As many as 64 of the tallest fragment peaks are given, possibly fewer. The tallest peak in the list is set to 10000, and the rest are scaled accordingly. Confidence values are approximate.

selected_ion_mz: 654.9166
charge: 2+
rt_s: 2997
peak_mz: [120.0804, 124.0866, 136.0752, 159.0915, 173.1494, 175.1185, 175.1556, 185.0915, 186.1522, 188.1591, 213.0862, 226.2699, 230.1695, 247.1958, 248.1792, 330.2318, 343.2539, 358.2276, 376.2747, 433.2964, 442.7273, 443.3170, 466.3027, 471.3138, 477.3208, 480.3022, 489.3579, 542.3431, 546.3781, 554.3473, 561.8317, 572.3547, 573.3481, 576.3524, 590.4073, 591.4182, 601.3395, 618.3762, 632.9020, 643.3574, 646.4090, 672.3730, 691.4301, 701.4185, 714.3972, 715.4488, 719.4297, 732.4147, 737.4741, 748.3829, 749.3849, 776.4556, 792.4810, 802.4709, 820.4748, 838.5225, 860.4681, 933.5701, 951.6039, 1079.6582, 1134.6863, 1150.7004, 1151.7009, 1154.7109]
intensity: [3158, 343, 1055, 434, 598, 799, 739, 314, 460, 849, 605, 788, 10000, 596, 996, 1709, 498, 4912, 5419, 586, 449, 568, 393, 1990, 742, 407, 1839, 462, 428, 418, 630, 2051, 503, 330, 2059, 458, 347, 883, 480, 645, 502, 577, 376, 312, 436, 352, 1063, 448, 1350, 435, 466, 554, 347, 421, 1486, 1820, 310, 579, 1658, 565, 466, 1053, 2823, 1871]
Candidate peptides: {"[TMT6plex]-QLTFTLK[TMT6plex]": "confident, 99%"}
PTMs: a TMT 6/10/11-plex tag on the N-terminus and a TMT 6/10/11-plex tag on K7
Molecular formula: C56[13C]8H107N11[15N]2O15
Monoisotopic mass: 1307.8219 Da
Precursor mass error: -2.5 ppm
Cleavages seen: 6 of 6
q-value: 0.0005
Protein match: Nucleolar protein 10 (NOL10, Q9BSC4)
Neutral mass: 1307.819 Da
Order taken from the database: none
Peak annotations: 120.0804 [immonium F], 230.1695 [cleaved tag], 330.2318 [a1], 358.2276 [b1], 376.2747 [y1], 443.3170 [a2], 471.3138 [b2], 489.3579 [y2], 554.3473 [b3-H2O], 572.3547 [b3], 590.4073 [y3], 646.4090 [precursor-NH3++], 691.4301 [a4], 701.4185 [b4-H2O], 719.4297 [b4], 737.4741 [y4], 792.4810 [a5], 802.4709 [b5-H2O], 820.4748 [b5], 838.5225 [y5], 951.6039 [y6]

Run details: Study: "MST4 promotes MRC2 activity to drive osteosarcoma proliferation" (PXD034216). The biological material was derived from Homo sapiens. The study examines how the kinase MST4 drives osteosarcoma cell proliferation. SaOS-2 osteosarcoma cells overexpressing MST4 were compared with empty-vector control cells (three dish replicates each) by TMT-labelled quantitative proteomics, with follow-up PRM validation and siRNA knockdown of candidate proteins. Sample conditions: strain: SaOS-2; material: osteosarcoma cells; tmt mix: MST4 overexpression and empty vector control, three replicates each. Enzyme used for proteolysis: trypsin. Instrument = Orbitrap Fusion; fragmentation = HCD.